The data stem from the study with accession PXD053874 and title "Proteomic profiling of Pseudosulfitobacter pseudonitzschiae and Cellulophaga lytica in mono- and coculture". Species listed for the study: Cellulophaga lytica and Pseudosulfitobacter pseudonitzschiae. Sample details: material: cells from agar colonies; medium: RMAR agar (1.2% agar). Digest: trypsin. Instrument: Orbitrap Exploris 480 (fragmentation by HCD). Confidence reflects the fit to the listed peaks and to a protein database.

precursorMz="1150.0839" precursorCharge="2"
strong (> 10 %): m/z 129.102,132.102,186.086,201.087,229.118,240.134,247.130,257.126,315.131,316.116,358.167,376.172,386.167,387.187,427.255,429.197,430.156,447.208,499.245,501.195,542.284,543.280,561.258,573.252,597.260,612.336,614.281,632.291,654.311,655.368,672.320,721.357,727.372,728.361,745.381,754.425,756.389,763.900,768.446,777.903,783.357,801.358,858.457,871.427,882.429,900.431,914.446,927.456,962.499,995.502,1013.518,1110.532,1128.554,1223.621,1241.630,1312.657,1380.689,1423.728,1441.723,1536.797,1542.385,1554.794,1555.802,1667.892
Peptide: EKEGEVEVLDIAELIANAEDL - very high
PTMs: none | Chemical formula: C99H163N23O39 | Mass error: +2.3 ppm | Intensity explained: 79% | Bonds covered: 17 of 20 | Source protein: Cysteine-rich domain-containing protein (Celly_2605, F0R9S7) | Species: Cellulophaga lytica | Observed mass: 2298.153 Da
Fragment ions: 721.357 is b13++ | 1441.723 is b13 | 186.086 is int. AN | 962.499 is b18++ | 1013.518 is b9 | 386.167 is int. ANAE | 1128.554 is b10 | 632.291 is y6 | 1555.802 is b14 13C | 900.431 is b8 | 1241.630 is b11 | 315.131 is int. NAE | 1554.794 is b14 | 316.116 is int. EGE | 801.358 is b7 | 561.258 is y5 | 1667.892 is b15 | 672.320 is b6 | 1312.657 is b12 | 745.381 is y7 | 783.357 is b7-H2O | 247.130 is y2 | 777.903 is b14++ | 427.255 is int. IAEL | 429.197 is y4-H2O | 229.118 is y2-H2O | 654.311 is b6-H2O | 358.167 is y3-H2O | 858.457 is y8 | 201.087 is int. AE | 447.208 is y4 | 132.102 is y1 | 614.281 is y6-H2O | 257.126 is int. ANA | 1223.621 is b11-H2O | 240.134 is b2-H2O | 882.429 is b8-H2O | 995.502 is b9-H2O | 430.156 is int. NAED | 376.172 is y3 | 1536.797 is b14-H2O | 1110.532 is b10-H2O | 387.187 is b3 | 727.372 is y7-H2O | 573.252 is b5